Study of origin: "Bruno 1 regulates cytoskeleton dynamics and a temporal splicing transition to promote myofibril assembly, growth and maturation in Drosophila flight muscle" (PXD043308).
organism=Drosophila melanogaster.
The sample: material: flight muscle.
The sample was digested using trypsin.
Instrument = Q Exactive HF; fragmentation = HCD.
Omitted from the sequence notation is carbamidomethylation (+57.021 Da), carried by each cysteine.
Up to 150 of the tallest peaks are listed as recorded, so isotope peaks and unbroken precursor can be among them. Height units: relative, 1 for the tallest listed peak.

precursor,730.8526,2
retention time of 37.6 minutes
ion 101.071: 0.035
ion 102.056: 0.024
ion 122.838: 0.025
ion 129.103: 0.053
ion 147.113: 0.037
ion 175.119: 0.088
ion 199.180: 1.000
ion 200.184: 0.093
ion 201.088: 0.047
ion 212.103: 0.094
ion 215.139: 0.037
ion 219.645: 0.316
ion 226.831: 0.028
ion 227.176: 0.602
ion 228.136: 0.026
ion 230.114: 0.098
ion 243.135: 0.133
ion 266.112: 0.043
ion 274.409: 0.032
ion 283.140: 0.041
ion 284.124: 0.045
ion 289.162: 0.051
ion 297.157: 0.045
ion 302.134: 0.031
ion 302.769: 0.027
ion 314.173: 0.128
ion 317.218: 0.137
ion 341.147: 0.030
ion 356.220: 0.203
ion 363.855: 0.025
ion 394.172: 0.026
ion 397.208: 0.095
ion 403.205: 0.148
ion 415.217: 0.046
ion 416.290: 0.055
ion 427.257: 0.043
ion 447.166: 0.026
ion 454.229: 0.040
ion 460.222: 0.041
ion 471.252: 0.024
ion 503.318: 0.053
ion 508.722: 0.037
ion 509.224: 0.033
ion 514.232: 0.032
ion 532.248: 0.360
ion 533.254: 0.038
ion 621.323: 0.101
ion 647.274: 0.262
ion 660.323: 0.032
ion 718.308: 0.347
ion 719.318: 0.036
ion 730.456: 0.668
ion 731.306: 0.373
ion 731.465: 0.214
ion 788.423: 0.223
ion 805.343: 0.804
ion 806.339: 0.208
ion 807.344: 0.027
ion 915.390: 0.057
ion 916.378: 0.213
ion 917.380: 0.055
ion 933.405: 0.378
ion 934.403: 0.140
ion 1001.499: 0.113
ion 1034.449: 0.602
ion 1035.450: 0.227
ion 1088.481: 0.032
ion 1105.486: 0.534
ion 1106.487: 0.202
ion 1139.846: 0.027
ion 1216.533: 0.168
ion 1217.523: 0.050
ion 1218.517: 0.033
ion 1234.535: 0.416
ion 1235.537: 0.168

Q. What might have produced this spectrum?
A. LLEATQSADENNR
Est. probability: 99%

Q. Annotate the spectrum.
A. {"175.119": "y1", "289.162": "y2", "403.205": "y3", "532.248": "y4", "647.274": "y5", "718.308": "y6", "805.343": "y7", "933.405": "y8", "1034.449": "y9", "1105.486": "y10", "1234.535": "y11", "227.176": "b2", "356.220": "b3", "427.257": "b4", "514.232": "y4-H2O", "394.172": "y7-H2O²⁺", "915.390": "y8-H2O", "916.378": "y8-NH3", "508.722": "y9-H2O²⁺", "199.180": "a2", "201.088": "EA internal", "212.103": "TQ-H2O internal", "215.139": "LE-CO internal", "230.114": "TQ internal", "243.135": "LE internal", "284.124": "EAT-H2O internal", "302.134": "EAT internal", "314.173": "LEA internal", "415.217": "LEAT internal", "101.071": "imm. Q", "102.056": "imm. E", "200.184": "a2+i", "509.224": "y9-H2O²⁺+i", "533.254": "y4+i", "719.318": "y6+i", "806.339": "y7+i", "807.344": "y7+2i", "917.380": "y8-NH3+i", "934.403": "y8+i", "1035.450": "y9+i", "1106.487": "y10+i", "1235.537": "y11+i"}

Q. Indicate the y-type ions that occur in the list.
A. y1, y2, y3, y4, y5, y6, y7, y8, y9, y10 and y11.

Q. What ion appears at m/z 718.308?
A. m/z 718.308 = y6; the last 6 residues (ADENNR), charge 1+.

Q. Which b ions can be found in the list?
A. b2, b3 and b4.